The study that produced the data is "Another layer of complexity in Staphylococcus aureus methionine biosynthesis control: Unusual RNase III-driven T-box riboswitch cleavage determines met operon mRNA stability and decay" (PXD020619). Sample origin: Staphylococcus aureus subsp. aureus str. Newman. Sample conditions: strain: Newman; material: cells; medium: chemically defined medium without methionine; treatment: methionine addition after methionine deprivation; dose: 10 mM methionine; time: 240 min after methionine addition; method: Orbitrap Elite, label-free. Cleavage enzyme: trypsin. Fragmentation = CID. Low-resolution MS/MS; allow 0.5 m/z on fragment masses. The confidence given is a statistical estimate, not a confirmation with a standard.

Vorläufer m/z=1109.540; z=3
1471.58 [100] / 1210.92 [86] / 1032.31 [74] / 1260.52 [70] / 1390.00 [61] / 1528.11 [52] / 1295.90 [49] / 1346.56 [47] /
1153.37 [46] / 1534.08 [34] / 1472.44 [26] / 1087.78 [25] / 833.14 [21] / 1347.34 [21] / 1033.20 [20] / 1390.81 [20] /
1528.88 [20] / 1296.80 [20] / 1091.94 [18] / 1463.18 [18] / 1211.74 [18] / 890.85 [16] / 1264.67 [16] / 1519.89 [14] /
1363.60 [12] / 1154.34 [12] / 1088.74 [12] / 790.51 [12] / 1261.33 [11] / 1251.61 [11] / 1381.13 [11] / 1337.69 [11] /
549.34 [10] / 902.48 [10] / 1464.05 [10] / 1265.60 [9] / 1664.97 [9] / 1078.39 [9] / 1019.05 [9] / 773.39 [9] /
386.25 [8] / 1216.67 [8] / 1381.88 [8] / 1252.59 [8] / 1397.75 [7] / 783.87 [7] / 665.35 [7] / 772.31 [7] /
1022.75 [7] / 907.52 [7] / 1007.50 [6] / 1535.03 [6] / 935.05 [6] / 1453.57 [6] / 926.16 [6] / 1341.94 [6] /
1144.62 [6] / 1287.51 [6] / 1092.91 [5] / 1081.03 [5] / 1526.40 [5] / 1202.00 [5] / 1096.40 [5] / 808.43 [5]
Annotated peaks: 386.25 is b3 | 549.34 is b4 | 665.35 is y12++ | 790.51 is b7-H2O | 808.43 is b7 | 833.14 is y15++ | 890.85 is y16++ | 902.48 is y8 | 907.52 is b8 | 1019.05 is y28+++ | 1032.31 is y19++ | 1096.40 is y20++ | 1153.37 is y21++ | 1210.92 is y22++ | 1216.67 is y11 | 1251.61 is y23-NH3++ or y23-H2O++ | 1260.52 is y23++ | 1264.67 is b11 | 1265.60 is b11 M+1 | 1295.90 is y24++ | 1346.56 is y25++ | 1390.00 is y26++ | 1471.58 is y27++ | 1528.11 is y28++ | 1534.08 is b28++ | 1664.97 is y15
Putative peptide: [Carbamidomethyl]-SQIYSTAVDNQPSVDVHVLQGERPMAADNK (moderate, 65%)